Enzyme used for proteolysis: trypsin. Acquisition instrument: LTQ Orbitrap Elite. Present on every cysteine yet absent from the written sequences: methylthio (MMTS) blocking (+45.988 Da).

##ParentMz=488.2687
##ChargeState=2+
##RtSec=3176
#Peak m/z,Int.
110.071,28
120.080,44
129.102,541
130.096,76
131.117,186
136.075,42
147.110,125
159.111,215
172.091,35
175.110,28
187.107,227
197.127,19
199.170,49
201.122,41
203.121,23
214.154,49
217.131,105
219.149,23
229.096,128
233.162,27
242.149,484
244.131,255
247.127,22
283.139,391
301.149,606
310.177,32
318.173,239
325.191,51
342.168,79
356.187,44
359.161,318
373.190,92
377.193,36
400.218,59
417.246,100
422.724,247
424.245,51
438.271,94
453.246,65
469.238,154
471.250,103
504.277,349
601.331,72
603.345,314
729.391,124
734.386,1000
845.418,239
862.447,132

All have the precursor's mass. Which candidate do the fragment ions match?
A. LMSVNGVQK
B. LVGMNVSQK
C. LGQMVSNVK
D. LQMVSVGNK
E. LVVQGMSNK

(D)
b and y ions that find a matching peak: 2 for A, 2 for B, 2 for C, 9 for D and 2 for E.

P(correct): 99%
Labelled peaks: y7 at 734.386 | y3-NH3 at 301.149 | y1-H2O at 129.102 | b2 at 242.149 | y5 at 504.277 | y6 at 603.345 | y2-NH3 at 244.131 | y8-H2O++ at 422.724 | y3 at 318.173 | y8-NH3 at 845.418 | internal VS at 187.107 | internal VS-CO at 159.111 | y8 at 862.447 | y1 at 147.110 | y4 at 417.246 | b3 at 373.190 | y4-NH3 at 400.218 | a2 at 214.154